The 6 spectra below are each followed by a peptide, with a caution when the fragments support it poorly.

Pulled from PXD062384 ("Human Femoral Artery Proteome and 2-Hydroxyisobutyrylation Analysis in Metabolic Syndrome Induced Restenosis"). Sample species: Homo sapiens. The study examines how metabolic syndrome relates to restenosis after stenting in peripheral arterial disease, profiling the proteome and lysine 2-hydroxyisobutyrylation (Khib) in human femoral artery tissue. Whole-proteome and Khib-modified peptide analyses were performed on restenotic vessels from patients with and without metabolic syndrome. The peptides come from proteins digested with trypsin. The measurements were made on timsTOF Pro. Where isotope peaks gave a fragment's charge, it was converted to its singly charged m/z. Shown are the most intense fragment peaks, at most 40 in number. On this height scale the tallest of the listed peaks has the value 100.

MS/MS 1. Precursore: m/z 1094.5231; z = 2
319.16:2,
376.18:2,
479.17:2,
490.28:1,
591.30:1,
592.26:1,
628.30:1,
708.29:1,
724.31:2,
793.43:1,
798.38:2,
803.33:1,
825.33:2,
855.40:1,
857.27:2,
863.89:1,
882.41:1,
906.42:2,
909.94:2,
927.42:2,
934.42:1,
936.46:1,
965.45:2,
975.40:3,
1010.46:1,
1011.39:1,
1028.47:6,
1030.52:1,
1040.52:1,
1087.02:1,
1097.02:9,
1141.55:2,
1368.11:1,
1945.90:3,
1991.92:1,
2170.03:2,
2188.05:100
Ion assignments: 319.16 = y_3, 376.18 = y_4, 592.26 = b_5, 798.38 = y_8, 906.42 = a_8, 927.42 = y_9, 934.42 = b_8, 1010.46 = y_10-H2O, 1028.47 = y_10, 1141.55 = y_11, 1945.90 = y_18, 2188.05 = parent
Call: IEGYEDQVLITEHGDLGN(deam)GK, probability 0.75

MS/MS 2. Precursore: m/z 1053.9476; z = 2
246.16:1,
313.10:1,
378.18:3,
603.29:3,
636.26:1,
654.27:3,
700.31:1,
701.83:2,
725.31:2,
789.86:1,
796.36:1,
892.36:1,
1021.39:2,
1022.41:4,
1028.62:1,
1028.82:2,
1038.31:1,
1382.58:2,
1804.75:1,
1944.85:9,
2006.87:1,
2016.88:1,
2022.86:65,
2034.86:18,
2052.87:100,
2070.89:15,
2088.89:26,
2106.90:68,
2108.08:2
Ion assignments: 246.16 = y_2, 378.18 = b_3-H2O, 603.29 = y_5, 636.26 = b_5-H2O, 654.27 = b_5, 725.31 = b_6, 796.36 = b_7, 892.36 = y_7, 1021.39 = y_8, 1382.58 = y_10
Call: FTFEEAAK(hex)EC(cam)ENQDAR, probability 0.40

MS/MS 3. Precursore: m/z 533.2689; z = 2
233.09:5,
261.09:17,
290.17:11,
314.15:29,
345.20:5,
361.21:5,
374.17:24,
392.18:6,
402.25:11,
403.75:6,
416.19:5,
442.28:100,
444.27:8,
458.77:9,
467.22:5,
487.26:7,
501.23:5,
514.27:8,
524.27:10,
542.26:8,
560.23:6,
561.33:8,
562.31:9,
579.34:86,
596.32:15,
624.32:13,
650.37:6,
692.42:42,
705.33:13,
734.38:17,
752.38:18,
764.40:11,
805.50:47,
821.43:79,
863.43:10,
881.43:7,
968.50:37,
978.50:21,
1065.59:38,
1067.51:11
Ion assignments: 314.15 = b_3-H2O, 361.21 = y_3, 514.27 = a_5, 524.27 = y_4, 542.26 = b_5, 705.33 = b_6, 734.38 = y_6, 863.43 = y_7-H2O, 881.43 = y_7, 978.50 = y_8
Call: SPFE(-h2o)VYVDK, probability 0.55; S(-h2o)PFEVYVDK, probability 0.15
Positional isomers that this scan does not fully resolve.

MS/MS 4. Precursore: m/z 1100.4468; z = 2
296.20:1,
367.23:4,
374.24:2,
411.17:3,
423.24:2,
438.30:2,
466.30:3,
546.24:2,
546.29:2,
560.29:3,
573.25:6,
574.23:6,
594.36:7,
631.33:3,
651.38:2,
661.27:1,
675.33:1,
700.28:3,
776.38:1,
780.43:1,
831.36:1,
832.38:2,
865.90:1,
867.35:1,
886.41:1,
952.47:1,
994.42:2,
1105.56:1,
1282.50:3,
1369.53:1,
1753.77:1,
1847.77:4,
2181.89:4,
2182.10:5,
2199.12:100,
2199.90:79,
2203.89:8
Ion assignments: 411.17 = b_4, 423.24 = y_3, 546.24 = a_5, 560.29 = y_4, 574.23 = b_5, 631.33 = y_5, 661.27 = b_6, 700.28 = b_7-H2O, 831.36 = b_8, 1282.50 = y_10, 1369.53 = y_11, 2199.90 = parent
Call: C(pyrocam)PIGYSGLSC(cam)ESC(cam)DAHFTR, probability 0.35

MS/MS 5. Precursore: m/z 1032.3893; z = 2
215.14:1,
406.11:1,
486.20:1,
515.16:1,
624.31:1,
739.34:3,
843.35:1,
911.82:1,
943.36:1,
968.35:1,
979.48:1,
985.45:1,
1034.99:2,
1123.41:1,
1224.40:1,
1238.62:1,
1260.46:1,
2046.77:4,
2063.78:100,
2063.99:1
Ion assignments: 215.14 = a_2, 624.31 = y_5, 739.34 = y_6, 1123.41 = y_9, 1260.46 = y_10, 2063.78 = parent
Call: IEGDEEMHC(cam)SDDGFWSK plus a sodium ion in place of a proton (+21.982 Da), site not determined, probability 0.40

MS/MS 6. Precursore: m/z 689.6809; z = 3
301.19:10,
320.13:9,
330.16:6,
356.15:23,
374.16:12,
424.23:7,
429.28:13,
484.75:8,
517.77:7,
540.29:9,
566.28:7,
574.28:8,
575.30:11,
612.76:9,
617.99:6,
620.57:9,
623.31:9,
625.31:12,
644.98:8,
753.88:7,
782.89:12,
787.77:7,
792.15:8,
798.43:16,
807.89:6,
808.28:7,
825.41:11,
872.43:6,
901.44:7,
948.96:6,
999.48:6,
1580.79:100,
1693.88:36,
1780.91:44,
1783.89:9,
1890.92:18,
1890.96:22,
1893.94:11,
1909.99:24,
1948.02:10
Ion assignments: 301.19 = y_3, 356.15 = b_4-H2O, 374.16 = b_4, 429.28 = y_4, 517.77 = y_8(2+), 566.28 = y_9-NH3(2+), 574.28 = b_6, 901.44 = b_9-H2O, 1580.79 = y_13, 1693.88 = y_14, 1780.91 = y_15, 1890.96 = y_16-H2O
Call: ASQSISS(-h2o)YLNWYQQKPGK, probability 0.30; ASQSIS(-h2o)SYLNWYQQKPGK, probability 0.05
Positional isomers that this scan does not fully resolve.